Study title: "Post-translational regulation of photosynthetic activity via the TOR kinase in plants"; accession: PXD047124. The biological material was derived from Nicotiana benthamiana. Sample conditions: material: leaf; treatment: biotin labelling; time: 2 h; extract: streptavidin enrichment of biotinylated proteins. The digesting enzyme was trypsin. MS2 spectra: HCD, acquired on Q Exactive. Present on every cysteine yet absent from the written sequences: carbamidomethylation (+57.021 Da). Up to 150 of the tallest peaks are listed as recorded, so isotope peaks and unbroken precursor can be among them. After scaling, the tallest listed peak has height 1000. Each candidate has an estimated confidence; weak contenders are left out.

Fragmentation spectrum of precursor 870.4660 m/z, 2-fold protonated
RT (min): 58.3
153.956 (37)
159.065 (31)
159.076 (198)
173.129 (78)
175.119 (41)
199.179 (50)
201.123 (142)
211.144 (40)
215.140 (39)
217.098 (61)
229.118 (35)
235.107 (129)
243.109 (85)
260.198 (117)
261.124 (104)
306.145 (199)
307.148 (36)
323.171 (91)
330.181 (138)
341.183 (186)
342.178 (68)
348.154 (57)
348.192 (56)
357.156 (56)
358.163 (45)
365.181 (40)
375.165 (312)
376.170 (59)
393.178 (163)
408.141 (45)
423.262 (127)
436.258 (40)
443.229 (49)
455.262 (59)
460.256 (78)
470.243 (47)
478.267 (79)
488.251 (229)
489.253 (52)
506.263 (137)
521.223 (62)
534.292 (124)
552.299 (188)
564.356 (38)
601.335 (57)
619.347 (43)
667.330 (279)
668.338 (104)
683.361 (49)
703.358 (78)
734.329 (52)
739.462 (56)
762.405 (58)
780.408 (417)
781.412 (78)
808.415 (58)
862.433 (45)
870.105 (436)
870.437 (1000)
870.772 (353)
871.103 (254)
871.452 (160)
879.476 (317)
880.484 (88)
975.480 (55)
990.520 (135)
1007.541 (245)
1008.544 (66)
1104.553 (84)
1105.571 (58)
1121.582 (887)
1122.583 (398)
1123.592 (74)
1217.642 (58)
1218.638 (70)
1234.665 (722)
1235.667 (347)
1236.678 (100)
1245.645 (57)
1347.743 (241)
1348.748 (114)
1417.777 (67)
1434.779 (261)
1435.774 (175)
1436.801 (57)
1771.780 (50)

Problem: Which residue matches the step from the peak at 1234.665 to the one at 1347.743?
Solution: The gap comes to 113.078. The residue that fits is leucine or isoleucine (L/I), residue mass 113.084.

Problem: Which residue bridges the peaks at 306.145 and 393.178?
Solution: A residue mass of 87.032, that of serine (S), matches the observed gap of 87.033.

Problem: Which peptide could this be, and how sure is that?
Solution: SAFSLLNQVLDEYLK
Reliability: 99%
Lower-ranked matches: none in contention

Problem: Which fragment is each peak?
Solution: 159.076 -> b2 | 173.129 -> int. SL-CO | 201.123 -> int. SL | 217.098 -> int. FS-H2O | 229.118 -> int. LD | 235.107 -> int. FS | 243.109 -> int. NQ | 260.198 -> y2 | 306.145 -> b3 | 307.148 -> b3 isotope | 330.181 -> int. FSL-H2O | 342.178 -> int. NQV | 348.192 -> int. FSL | 358.163 -> int. LDE | 365.181 -> a4 | 375.165 -> b4-H2O | 376.170 -> b4-H2O isotope | 393.178 -> b4 | 408.141 -> int. DEY | 423.262 -> y3 | 455.262 -> int. LNQV | 478.267 -> a5 | 488.251 -> b5-H2O | 489.253 -> b5-H2O isotope | 506.263 -> b5 | 521.223 -> int. LDEY | 534.292 -> y4-H2O | 552.299 -> y4 | 601.335 -> b6-H2O | 619.347 -> b6 | 667.330 -> y5 | 668.338 -> y5 isotope | 762.405 -> y6-H2O | 780.408 -> y6 | 781.412 -> y6 isotope | 879.476 -> y7 | 880.484 -> y7 isotope | 990.520 -> y8-NH3 | 1007.541 -> y8 | 1008.544 -> y8 isotope | 1104.553 -> y9-NH3 | 1121.582 -> y9 | 1122.583 -> y9 isotope | 1123.592 -> y9 2nd isotope | 1217.642 -> y10-NH3 | 1218.638 -> y10-NH3 isotope | 1234.665 -> y10 | 1235.667 -> y10 isotope | 1236.678 -> y10 2nd isotope | 1347.743 -> y11 | 1348.748 -> y11 isotope | 1417.777 -> y12-NH3 | 1434.779 -> y12 | 1435.774 -> y12 isotope

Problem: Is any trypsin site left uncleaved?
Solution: Zero missed sites.

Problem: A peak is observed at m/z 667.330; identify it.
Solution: m/z 667.330 is labelled y5, which refers to the last 5 residues (DEYLK), charge 1+.